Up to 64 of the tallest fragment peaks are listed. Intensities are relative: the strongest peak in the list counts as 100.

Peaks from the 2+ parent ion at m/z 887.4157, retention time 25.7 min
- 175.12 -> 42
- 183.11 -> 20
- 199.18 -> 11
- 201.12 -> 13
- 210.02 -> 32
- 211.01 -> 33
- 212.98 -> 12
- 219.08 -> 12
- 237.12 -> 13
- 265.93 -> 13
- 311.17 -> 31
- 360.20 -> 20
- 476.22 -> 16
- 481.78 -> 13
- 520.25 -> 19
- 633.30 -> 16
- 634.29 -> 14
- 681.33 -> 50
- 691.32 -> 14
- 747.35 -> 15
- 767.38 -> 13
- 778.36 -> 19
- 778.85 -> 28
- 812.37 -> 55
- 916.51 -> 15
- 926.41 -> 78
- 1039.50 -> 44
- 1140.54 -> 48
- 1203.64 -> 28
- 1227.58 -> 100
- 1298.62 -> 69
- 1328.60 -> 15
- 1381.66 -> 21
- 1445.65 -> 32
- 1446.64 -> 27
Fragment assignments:
m/z 175.12: y1+ +R
m/z 360.20: y3+ +AN
m/z 681.33: y6+ +SSF
m/z 812.37: y7+ +M
m/z 926.41: y8+ +N
m/z 1039.50: y9+ +L
m/z 520.25: y9++
m/z 1140.54: y10+ +T
m/z 1227.58: y11+ +S
m/z 1298.62: y12+ +A
m/z 1445.65: y13+ +M(+15.99)
m/z 201.12: b2+ +VT
m/z 476.22: b4+ +QM(+15.99)
m/z 634.29: b6+ +AS
m/z 778.36: y14-H2O++
m/z 778.85: y14-NH3++
m/z 183.11: b2-H2O+
m/z 311.17: b3-H2O+
m/z 219.08: int M(+15.99)A
Hits:
#1 VTQM(+15.99)ASTLNMSSFANR - 0.99
PTMs: oxidation on M4
Formula: C72H120N22O26S2
Error: -1.0 ppm
Share of listed intensity explained: 71%
Residues whose order the peaks leave open: V1-T2, S11-F13, A14-N15

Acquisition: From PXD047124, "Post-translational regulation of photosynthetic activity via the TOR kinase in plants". Sample source (organism): Nicotiana benthamiana. Peptides were produced with trypsin as the protease. The mass spectrometer used was Q Exactive, with HCD as the fragmentation method.